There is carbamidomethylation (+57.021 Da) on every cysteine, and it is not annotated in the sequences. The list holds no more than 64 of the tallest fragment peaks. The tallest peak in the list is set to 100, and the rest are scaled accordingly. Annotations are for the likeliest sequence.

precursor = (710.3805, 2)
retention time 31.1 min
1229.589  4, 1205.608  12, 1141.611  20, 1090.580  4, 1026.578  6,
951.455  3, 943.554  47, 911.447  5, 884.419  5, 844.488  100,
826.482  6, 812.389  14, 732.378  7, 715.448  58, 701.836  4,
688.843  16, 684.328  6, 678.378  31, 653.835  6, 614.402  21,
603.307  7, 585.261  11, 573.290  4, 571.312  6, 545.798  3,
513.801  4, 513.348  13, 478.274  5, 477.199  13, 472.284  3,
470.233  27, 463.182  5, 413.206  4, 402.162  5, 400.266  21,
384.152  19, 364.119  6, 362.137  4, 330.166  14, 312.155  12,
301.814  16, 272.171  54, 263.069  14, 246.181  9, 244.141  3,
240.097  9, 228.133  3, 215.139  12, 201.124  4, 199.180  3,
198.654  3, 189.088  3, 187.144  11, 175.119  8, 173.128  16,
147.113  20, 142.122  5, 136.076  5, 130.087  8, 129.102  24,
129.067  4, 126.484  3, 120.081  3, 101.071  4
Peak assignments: 175.119 y1, 272.171 y2, 400.266 y3, 513.348 y4, 614.402 y5, 715.448 y6, 844.488 y7, 943.554 y8, 472.284 y8²⁺, 1090.580 y9, 545.798 y9²⁺, 1205.608 y10, 603.307 y10²⁺, 653.835 y11²⁺, 215.139 b2, 330.166 b3, 477.199 b4, 826.482 y7-H2O, 513.801 y9-CH4SO²⁺, 1141.611 y10-CH4SO, 571.312 y10-CH4SO²⁺, 312.155 b3-H2O, 187.144 a2, 678.378 prec-CH4SO²⁺, 263.069 internal DM[+15.9949], 362.137 internal DM[+15.9949]V, 364.119 internal TDM[+15.9949], 463.182 internal TDM[+15.9949]V
Candidate: LTDM[+15.9949]VETTLKPR
Confidence: very high
Other candidates: n/a
Calculated mass: 1418.7439 Da; Intensity explained: 64%; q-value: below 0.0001; Protein: Uncharacterized protein (SMACR_12071, A0A8S8ZY69); Observed mass: 1418.746 Da; Order not shown by the fragments: none

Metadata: Species sampled: Sordaria macrospora. Recorded for this sample: strain: R19027 (wild type); genotype: wild type; genome: PRJNA391581; material: mycelium; time: 7 days; medium: BMM liquid medium; method: trypsin digestion, pH 8. The proteins underwent trypsin digestion.